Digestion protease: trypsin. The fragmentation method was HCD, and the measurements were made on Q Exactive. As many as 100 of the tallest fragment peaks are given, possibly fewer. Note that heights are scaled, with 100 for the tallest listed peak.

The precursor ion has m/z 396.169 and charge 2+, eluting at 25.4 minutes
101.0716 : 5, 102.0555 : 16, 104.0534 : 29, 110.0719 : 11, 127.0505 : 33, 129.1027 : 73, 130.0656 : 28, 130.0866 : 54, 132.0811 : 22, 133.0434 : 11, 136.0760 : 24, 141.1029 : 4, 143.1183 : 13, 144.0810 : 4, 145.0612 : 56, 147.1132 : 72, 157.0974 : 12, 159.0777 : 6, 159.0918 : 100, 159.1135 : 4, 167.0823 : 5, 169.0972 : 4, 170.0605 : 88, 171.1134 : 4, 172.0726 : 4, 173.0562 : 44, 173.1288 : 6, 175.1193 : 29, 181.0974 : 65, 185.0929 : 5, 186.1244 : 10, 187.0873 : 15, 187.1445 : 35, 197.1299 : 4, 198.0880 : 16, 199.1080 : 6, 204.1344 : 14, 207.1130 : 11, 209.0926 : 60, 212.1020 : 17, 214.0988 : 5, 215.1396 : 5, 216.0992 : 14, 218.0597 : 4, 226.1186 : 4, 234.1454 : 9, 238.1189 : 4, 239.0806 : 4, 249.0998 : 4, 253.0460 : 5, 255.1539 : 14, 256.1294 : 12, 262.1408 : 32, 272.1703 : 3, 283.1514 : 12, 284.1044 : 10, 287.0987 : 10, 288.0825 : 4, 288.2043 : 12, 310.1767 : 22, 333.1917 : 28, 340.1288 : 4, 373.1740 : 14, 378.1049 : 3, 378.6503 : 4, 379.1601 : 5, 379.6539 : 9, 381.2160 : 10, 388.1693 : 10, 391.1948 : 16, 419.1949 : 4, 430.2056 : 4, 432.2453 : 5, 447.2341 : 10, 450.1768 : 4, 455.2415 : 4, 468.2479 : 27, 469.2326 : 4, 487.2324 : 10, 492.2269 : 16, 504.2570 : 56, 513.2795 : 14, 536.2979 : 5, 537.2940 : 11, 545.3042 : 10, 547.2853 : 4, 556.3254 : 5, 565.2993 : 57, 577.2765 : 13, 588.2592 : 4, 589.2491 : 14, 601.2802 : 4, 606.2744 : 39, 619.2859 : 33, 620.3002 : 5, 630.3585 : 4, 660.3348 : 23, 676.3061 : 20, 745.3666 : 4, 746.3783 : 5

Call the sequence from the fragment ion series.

A precursor at m/z 396.169 with charge 2+ means a neutral mass of 790.323 Da.

y ions in order from the C-terminus, measured from water plus a proton (19.018):
y1 147.1132: +128.0954 = K
y2 333.1917: +186.0785 = W
y3 447.2341: +114.0424 = N
y4 504.2570: +57.0229 = G
y5 619.2859: +115.0289 = D
y6 676.3061: +57.0202 = G
Remaining mass between the last y ion and MH+: 115.02 = D

Here is the b series, read from the N-terminus and starting from a proton (1.007):
b2 173.0562: +172.0489 = maybe D + G; order not shown
b3 288.0825: +115.0263 = D

DGDGNWK is the matched peptide, and its calculated mass is 790.325 Da.

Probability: 99%
Matched peaks: 159.0918 (imm. W), 129.1027 (y1-H2O), 147.1132 (y1), 145.0612 (a2), 504.2570 (y4), 130.0866 (y1-NH3), 173.0562 (b2), 619.2859 (y5), 333.1917 (y2), 676.3061 (y6), 487.2324 (y4-NH3), 447.2341 (y3), 287.0987 (internal DGN), 288.0825 (b3), 430.2056 (y3-NH3), 601.2802 (y5-H2O)